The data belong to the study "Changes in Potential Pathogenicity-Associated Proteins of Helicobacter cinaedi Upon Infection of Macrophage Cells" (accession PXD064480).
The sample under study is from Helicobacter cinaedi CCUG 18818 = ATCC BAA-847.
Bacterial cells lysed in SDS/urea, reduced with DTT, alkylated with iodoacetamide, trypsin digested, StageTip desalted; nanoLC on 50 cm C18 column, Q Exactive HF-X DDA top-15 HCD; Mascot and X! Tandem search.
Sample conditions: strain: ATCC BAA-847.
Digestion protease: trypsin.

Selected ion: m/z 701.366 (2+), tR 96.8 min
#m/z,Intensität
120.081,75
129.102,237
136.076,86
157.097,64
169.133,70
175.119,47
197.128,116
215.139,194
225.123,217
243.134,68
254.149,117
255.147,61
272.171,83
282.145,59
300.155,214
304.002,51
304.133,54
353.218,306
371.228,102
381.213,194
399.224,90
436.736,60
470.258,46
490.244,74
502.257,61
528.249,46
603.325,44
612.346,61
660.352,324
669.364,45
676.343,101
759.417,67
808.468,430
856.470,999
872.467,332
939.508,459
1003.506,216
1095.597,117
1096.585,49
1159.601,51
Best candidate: ELGVM[Oxidation]PVGLSMPR (prob. 99%)
Modifications: oxidation on M5 | Explained intensity: 75% | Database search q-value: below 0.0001 | Observed mass: 1400.717 Da | Residues whose order the peaks leave open: E1-L2, S10-M11
Peak assignments:
internal GV-CO: 129.102
internal GV: 157.097
internal PV-CO: 169.133
y(1): 175.119
internal PV: 197.128
a(2): 215.139
b(2)-H2O: 225.123
b(2): 243.134
internal PVG: 254.149
y(2)-NH3: 255.147
y(2): 272.171
b(3)-H2O: 282.145
b(3): 300.155
internal GVM[Oxidation]: 304.133
a(4): 371.228
b(4)-H2O: 381.213
b(4): 399.224
y(9)-CH4SO(2+): 470.258
y(4): 490.244
y(9)(2+): 502.257
b(5)-H2O: 528.249
y(5): 603.325
y(6): 660.352
precursor-CH4SO(2+): 669.364
y(7): 759.417
y(8): 856.470
y(9)-CH4SO: 939.508
y(9): 1003.506
y(11)-CH4SO: 1095.597
y(11): 1159.601